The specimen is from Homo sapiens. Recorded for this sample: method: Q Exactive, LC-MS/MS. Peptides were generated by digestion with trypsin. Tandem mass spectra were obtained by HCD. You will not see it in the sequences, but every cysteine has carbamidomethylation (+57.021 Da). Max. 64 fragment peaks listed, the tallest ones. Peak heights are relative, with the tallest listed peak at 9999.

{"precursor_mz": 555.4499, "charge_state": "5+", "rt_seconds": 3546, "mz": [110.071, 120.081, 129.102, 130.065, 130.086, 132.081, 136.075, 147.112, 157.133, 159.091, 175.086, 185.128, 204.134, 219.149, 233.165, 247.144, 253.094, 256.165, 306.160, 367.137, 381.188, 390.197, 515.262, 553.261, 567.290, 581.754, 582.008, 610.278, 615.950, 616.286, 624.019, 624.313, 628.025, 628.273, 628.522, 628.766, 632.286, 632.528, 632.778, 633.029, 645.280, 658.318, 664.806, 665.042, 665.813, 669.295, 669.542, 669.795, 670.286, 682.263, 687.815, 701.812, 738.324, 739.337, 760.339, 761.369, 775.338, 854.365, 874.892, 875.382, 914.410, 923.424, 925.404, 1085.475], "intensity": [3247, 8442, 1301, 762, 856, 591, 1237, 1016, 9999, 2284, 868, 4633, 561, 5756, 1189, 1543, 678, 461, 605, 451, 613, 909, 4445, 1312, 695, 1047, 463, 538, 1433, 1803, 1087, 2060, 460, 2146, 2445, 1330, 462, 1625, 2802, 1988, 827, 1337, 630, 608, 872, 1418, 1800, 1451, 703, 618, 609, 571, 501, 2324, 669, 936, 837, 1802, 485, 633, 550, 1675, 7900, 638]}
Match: VFWENHDPTQGMRQGNDHGTQYR
Assignment confidence: 90%
Runners-up: n/a
Mods: none | Elemental formula: C118H169N39O38S | Calculated monoisotopic mass: 2772.2211 Da | Mass error: -2.9 ppm | Share of listed intensity explained: 32% | Backbone bonds with an ion: 7 of 22 | From protein: Mitochondrial peptide methionine sulfoxide reductase (MSRA, Q9UJ68) | Location: 136-158
Explained peaks: immonium H = 110.071, immonium F = 120.081, immonium Y = 136.075, immonium W = 159.091, a2 = 219.149, b2 = 247.144, internal-NHD = 367.137, y6++ = 381.188, y4 = 567.290, y16+++ = 615.950, y16+++ isotope = 616.286, y5 = 624.313, y13++ = 760.339, y6 = 761.369, y15++ = 874.892, y16-H2O++ = 914.410, y16++ = 923.424